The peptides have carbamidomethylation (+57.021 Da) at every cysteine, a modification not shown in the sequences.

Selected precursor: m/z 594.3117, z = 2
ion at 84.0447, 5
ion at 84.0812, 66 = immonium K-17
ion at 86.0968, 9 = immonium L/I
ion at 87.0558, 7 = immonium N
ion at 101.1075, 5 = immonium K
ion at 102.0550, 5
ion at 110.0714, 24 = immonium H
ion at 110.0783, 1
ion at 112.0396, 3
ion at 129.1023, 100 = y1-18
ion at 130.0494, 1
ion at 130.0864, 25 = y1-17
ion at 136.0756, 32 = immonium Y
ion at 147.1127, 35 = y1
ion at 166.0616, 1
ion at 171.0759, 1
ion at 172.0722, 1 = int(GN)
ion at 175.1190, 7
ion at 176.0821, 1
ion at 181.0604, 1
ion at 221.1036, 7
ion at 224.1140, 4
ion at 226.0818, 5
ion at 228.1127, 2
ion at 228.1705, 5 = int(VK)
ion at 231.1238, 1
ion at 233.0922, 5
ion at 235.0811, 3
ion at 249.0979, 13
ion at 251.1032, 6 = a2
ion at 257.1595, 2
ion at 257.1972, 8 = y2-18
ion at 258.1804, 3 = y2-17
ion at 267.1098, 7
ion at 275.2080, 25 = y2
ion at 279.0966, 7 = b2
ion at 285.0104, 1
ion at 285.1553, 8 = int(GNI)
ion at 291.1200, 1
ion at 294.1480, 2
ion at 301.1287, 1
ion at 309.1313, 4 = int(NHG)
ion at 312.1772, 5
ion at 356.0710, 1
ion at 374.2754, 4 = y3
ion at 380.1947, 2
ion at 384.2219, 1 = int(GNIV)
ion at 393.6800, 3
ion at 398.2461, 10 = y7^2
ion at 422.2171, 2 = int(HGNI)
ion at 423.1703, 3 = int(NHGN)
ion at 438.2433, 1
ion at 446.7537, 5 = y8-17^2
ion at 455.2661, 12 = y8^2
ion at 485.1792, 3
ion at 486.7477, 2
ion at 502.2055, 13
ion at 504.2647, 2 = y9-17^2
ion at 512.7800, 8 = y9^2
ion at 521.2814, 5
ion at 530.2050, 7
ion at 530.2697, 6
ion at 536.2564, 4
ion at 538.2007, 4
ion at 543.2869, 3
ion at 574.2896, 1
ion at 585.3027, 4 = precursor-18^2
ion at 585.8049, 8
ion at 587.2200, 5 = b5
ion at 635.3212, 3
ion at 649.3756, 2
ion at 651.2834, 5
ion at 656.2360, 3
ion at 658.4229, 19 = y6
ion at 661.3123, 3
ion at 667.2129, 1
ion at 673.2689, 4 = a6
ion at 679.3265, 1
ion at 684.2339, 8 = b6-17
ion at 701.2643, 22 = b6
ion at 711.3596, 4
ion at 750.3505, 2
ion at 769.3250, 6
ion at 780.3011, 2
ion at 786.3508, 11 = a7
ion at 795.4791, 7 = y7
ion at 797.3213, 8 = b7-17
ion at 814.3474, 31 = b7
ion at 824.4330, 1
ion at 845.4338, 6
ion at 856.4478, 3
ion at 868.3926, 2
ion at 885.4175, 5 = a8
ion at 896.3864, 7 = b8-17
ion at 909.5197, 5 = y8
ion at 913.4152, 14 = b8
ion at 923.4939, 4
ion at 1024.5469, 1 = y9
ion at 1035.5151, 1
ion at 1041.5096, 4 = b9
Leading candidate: YDNHGNIVKK (confident)
PTMs: none | Elemental formula: C52H82N16O16 | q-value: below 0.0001 | Precursor neutral mass: 1186.609 Da

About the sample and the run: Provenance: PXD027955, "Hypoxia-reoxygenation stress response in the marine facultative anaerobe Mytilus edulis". The sample material stems from Mytilus edulis. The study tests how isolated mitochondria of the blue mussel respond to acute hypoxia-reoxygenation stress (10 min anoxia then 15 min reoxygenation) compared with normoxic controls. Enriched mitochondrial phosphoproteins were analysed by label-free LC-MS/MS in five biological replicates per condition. Experimental condition: material: digestive gland mitochondria; extract: phosphoprotein enrichment; treatment: normoxic control. Digest: trypsin. Source instrument: Q Exactive.